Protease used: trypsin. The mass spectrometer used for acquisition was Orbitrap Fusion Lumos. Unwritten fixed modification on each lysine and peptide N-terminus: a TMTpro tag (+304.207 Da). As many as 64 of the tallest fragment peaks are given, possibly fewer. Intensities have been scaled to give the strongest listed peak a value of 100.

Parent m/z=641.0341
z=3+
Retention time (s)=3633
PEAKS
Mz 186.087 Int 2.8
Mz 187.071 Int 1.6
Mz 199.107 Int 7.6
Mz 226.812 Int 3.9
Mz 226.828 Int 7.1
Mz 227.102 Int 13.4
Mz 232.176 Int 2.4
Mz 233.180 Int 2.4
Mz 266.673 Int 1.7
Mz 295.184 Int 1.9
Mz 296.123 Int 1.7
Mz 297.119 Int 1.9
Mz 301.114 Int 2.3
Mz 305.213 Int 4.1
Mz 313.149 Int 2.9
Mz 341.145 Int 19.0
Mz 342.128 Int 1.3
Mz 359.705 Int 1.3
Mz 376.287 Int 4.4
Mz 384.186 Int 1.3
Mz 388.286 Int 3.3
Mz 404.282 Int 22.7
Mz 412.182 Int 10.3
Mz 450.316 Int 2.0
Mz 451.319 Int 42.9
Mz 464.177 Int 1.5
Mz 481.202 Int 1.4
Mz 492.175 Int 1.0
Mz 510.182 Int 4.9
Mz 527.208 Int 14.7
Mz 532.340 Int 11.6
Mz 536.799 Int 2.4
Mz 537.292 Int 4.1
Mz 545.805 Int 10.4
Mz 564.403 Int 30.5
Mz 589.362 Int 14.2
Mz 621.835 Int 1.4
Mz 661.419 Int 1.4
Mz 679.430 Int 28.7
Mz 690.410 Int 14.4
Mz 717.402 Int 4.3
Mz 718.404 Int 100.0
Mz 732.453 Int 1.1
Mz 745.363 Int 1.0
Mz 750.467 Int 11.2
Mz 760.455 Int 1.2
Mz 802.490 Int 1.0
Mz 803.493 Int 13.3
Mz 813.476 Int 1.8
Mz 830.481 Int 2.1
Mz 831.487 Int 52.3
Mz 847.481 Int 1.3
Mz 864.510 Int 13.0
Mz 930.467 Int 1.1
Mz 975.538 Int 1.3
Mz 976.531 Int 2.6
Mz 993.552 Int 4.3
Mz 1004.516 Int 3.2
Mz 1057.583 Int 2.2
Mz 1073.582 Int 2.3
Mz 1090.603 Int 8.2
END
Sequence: VQGEIPENADLK (0.99)
Formula: C72[13C]14H143N17[15N]4O27; Intensity explained: 89%; Bonds covered: 11 of 11
Assigned peaks:
  451.319 y1
  564.403 y2
  679.430 y3
  750.467 y4
  864.510 y5
  993.552 y6
  1090.603 y7
  545.805 y7++
  404.282 b1
  532.340 b2
  589.362 b3
  718.404 b4
  831.487 b5
  1057.583 b7
  661.419 y3-H2O
  732.453 y4-H2O
  847.481 y5-NH3
  975.538 y6-H2O
  976.531 y6-NH3
  1073.582 y7-NH3
  536.799 y7-H2O++
  537.292 y7-NH3++
  813.476 b5-H2O
  376.287 a1
  690.410 a4
  803.493 a5
  186.087 internal QG
  187.071 internal GE
  199.107 internal PE-CO
  227.102 internal PE
  301.114 internal NAD
  341.145 internal PEN
  412.182 internal PENA
  527.208 internal PENAD
  305.213 whole tag